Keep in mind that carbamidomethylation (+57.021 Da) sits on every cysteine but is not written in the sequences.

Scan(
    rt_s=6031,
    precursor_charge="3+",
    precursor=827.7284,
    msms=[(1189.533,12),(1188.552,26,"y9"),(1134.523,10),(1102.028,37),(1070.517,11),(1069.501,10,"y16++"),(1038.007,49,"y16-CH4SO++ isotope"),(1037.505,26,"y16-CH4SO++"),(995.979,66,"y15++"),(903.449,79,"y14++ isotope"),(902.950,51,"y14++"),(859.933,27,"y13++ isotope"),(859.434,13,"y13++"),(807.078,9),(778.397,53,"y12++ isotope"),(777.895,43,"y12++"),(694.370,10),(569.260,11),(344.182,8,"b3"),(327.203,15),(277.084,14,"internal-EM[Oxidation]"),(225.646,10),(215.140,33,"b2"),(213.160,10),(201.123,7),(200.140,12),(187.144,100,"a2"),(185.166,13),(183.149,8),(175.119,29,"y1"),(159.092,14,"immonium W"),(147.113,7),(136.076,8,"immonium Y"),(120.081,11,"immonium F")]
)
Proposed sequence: TLEM[Oxidation]WSYPLRPYGFWTFDR
ID confidence: 0.90
Precursor error: +0.4 ppm; Explained intensity: 78%; Cleavages seen: 8 of 18; Organism: Solanum lycopersicum; Measured neutral mass: 2480.163 Da; Residues the ladder does not order: T1-L2, P8-R10, P11-D18

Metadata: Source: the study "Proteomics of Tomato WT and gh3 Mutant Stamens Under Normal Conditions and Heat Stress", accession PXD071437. Organism(s): Solanum lycopersicum. Recorded for this sample: strain: Micro-Tom; material: stamens from 10 mm floral buds. Peptides were produced with trypsin as the protease. Acquisition instrument: Q Exactive.